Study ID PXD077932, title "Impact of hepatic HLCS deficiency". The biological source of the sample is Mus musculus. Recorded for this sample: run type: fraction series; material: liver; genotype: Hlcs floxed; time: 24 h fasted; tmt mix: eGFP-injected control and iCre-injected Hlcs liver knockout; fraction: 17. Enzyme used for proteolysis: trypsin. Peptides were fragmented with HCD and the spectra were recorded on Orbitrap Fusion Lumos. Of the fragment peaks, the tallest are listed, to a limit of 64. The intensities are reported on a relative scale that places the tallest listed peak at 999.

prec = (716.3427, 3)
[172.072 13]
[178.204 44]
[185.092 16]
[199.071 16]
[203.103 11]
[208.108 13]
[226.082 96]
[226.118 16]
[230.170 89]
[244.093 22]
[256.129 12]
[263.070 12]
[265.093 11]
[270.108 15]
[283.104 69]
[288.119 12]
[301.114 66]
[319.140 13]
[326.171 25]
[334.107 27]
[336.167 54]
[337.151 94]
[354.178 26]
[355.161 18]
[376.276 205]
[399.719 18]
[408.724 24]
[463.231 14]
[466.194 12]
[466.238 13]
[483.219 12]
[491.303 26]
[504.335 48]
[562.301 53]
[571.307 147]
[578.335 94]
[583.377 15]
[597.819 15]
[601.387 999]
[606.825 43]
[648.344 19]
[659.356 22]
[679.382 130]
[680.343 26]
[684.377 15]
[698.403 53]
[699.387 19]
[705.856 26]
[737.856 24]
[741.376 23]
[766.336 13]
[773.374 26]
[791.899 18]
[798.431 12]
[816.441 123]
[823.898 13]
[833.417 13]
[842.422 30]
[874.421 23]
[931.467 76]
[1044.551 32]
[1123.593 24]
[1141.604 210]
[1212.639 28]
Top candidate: ENGVTTADM(+15.99)APLDHTSDK(+229.16)
Reliability: 99%
Chemical formula: C85[13C]4H144N23[15N]O35S | Calculated monoisotopic mass: 2146.0051 Da | Explained intensity: 57% | Cleavages seen: 16 of 17 | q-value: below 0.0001 | From protein: Ubiquitin carboxyl-terminal hydrolase 47 (Usp47, Q8BY87) | Species: Mus musculus
Peak assignments: [(1141.604, "y8"), (376.276, "y1"), (571.307, "y8++"), (679.382, "y4"), (816.441, "y5"), (226.082, "b2-H2O"), (578.335, "y3"), (230.170, "whole tag"), (931.467, "y6"), (283.104, "b3-H2O"), (301.114, "b3"), (562.301, "y8-H2O++"), (606.825, "y9++"), (1044.551, "y7"), (842.422, "y14-CH4SO++"), (1212.639, "y9"), (334.107, "internal ADM(+15.99)"), (773.374, "y12++"), (491.303, "y2"), (680.343, "y10++"), (705.856, "y11-CH4SO++"), (326.171, "internal PLD"), (1123.593, "y8-H2O"), (737.856, "y11++"), (408.724, "y5++"), (741.376, "y12-CH4SO++"), (874.421, "y14++"), (244.093, "b2"), (648.344, "y10-CH4SO++"), (791.899, "y13-CH4SO++"), (399.719, "y5-H2O++"), (185.092, "internal TT-H2O"), (597.819, "y9-H2O++"), (270.108, "internal TAD-H2O"), (463.231, "internal PLDH"), (466.238, "y6++"), (172.072, "internal NG"), (823.898, "y13++"), (263.070, "internal DM(+15.99)"), (483.219, "b5-H2O"), (798.431, "y5-H2O"), (288.119, "internal TAD"), (203.103, "internal TT")]